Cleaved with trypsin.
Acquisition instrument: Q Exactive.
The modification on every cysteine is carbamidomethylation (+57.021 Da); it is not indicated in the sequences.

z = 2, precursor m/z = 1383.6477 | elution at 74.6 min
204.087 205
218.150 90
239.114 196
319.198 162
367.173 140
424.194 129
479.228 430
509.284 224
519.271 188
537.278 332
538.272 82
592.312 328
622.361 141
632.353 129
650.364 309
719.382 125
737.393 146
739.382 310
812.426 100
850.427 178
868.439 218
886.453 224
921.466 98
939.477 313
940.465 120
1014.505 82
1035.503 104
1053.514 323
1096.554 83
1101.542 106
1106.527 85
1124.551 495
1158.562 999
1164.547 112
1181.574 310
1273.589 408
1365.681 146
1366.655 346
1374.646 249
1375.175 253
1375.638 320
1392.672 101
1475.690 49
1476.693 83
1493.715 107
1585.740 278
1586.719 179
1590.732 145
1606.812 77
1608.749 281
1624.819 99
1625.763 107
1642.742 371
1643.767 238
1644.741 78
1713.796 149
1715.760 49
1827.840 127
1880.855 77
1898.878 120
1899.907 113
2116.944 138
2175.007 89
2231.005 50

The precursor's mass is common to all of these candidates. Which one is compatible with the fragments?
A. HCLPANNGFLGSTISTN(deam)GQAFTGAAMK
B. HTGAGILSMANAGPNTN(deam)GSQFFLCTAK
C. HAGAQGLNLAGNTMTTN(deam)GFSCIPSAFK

Choice B, HTGAGILSMANAGPNTN(deam)GSQFFLCTAK. Matched ions (b and y): 4 for A, 33 for B and 0 for C.

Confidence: 0.99
Fragment ions: 218.150: y2, 239.114: b2, 319.198: y3, 367.173: b4, 424.194: b5, 479.228: y4, 509.284: a6, 519.271: b6-H2O, 537.278: b6, 592.312: y5, 632.353: b7-H2O, 650.364: b7, 719.382: b8-H2O, 737.393: b8, 739.382: y6, 850.427: b9-H2O, 868.439: b9, 886.453: y7, 921.466: b10-H2O, 939.477: b10, 1014.505: y8, 1035.503: b11-H2O, 1053.514: b11, 1096.554: a12, 1101.542: y9, 1124.551: b12, 1158.562: y10, 1164.547: b13-NH3, 1181.574: b13, 1273.589: y11, 1374.646: y12, 1375.638: b15-NH3, 1392.672: b15, 1476.693: b16-NH3, 1493.715: b16, 1585.740: y14, 1590.732: b17-H2O, 1608.749: b17, 1642.742: y15, 1713.796: y16, 1827.840: y17, 1880.855: b20, 1898.878: y18, 2116.944: y20, 2175.007: b22